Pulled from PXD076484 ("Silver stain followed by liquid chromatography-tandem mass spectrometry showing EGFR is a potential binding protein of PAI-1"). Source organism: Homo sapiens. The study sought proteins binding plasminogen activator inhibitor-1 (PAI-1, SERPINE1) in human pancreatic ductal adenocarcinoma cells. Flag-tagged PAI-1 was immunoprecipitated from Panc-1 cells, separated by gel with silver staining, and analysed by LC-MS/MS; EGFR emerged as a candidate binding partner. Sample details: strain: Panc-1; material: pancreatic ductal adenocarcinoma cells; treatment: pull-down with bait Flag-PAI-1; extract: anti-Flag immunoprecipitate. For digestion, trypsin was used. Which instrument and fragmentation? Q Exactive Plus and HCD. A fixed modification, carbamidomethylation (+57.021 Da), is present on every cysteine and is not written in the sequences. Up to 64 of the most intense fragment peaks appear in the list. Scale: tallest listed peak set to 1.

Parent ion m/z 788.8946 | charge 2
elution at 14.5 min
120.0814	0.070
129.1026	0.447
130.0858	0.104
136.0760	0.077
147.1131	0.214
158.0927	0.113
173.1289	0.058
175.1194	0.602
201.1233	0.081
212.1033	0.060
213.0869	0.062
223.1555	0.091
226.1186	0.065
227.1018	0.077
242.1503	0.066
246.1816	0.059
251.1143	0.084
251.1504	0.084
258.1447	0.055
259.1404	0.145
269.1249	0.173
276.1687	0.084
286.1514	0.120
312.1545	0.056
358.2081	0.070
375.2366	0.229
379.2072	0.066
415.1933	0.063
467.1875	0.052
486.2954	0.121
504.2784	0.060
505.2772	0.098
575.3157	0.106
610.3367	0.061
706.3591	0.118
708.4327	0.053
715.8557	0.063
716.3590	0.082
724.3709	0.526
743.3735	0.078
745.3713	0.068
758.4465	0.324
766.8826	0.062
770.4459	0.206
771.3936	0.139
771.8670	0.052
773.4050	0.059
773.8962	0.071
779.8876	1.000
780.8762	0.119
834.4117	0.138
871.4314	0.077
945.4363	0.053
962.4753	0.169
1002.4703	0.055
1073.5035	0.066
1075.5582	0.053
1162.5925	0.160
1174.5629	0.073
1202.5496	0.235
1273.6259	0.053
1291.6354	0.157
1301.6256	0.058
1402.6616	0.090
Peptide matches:
  ERESLQQMAEVTR | 0.99
Modified residues: none
Elemental formula: C63H109N21O24S
Theoretical neutral mass: 1575.7675 Da
Intensity explained: 62%
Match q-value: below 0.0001
Organism: Homo sapiens
Precursor neutral mass: 1575.775 Da
Order not shown by the fragments: none
What each peak is:
y1 175.1194
y2 276.1687
y3 375.2366
y4 504.2784
y5 575.3157
y6 706.3591
y7 834.4117
y8 962.4753
y9 1075.5582
y10 1162.5925
y11 1291.6354
y12²⁺ 724.3709
b2 286.1514
b3 415.1933
b6 743.3735
b7 871.4314
b8 1002.4703
b9 1073.5035
b10 1202.5496
b11 1301.6256
b12 1402.6616
y1-NH3 158.0927
y2-NH3 259.1404
y3-NH3 358.2081
y11-H2O 1273.6259
y12-NH3²⁺ 715.8557
b2-NH3 269.1249
a10 1174.5629
parent-H2O²⁺ 779.8876
internal-SL-CO 173.1289
internal-SL 201.1233
internal-LQ 242.1503
y12-NH3²⁺+i 716.3590